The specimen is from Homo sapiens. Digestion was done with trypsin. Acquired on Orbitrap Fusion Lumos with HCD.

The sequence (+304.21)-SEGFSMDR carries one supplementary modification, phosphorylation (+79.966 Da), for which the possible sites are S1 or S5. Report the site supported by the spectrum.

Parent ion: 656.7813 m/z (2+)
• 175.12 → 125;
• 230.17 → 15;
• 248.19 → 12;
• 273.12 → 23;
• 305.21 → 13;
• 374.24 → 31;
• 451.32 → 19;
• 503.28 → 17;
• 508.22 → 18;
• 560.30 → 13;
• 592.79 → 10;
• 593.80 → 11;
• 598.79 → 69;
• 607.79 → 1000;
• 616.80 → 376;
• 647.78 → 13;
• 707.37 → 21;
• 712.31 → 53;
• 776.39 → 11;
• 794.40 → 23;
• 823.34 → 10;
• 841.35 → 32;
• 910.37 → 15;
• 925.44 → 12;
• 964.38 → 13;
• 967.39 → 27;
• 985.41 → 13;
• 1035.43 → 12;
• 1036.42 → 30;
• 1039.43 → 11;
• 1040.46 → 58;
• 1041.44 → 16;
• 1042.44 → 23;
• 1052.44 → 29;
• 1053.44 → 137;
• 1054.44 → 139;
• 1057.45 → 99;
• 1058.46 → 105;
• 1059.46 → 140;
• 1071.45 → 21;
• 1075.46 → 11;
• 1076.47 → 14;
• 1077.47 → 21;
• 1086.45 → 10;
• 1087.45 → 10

When tested against y4 at 508.22, y6 at 712.31 and y7 at 841.35, the placement at S1 holds and the placement at S5 does not. The modification is located at S1, i.e. (+304.21)-S(+79.97)EGFSMDR.

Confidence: 99%
Peak assignments:
- y1, 175.12
- y2-17, 273.12
- intact tag, 305.21
- b2-98, 503.28
- y4, 508.22
- b3-98, 560.30
- precursor-98^2, 607.79
- precursor-18^2, 647.78
- b4-98, 707.37
- y6, 712.31
- b5-98, 794.40
- y7-18, 823.34
- y7, 841.35
- b6-98, 925.44
- b7-98, 1040.46